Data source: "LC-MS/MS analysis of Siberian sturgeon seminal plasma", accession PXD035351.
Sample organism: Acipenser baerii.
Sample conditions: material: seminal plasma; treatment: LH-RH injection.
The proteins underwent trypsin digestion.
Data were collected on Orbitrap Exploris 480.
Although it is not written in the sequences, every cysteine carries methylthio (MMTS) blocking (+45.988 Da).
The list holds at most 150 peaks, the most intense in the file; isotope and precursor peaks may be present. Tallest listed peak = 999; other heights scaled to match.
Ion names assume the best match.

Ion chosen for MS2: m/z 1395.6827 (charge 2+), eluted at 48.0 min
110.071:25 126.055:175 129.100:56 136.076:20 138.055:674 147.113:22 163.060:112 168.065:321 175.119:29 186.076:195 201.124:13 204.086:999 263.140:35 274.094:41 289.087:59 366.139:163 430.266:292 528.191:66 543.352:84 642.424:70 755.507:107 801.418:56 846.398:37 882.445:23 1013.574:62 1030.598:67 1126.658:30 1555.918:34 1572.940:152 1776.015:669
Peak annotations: 147.11 y1 | 430.27 y4 | 543.35 y5 | 642.42 y6 | 755.51 y7 | 263.14 b2 | 1030.60 b9 | 801.42 b7-NH3 | 1013.57 b9-NH3 | 1126.66 b10-NH3 | 138.06 ox HexNAc fragment | 168.07 ox HexNAc-2H2O | 186.08 ox HexNAc-H2O | 204.09 ox HexNAc | 366.14 ox HexHexNAc | 528.19 ox Hex2HexNAc | 1572.94 Y0 | 1776.02 Y1 | 201.12 int. TV | 136.08 immonium Y
Peptide call: VYIN[Glycan:HexNAc2Hex5]QTVIVIPVSK at M+1 (probable)
Elemental formula: C120H201N19O55; Theoretical neutral mass: 2788.3515 Da; Share of listed intensity explained: 87%; Backbone bonds with an ion: 6 of 13; Source protein: Leucine-rich repeat-containing protein 37A-like (AOXY_G4482, A0AAD8LN80); Location: 297-310; Order not fixed by the main ion series: V1-Y2, I3-V7, P11-S13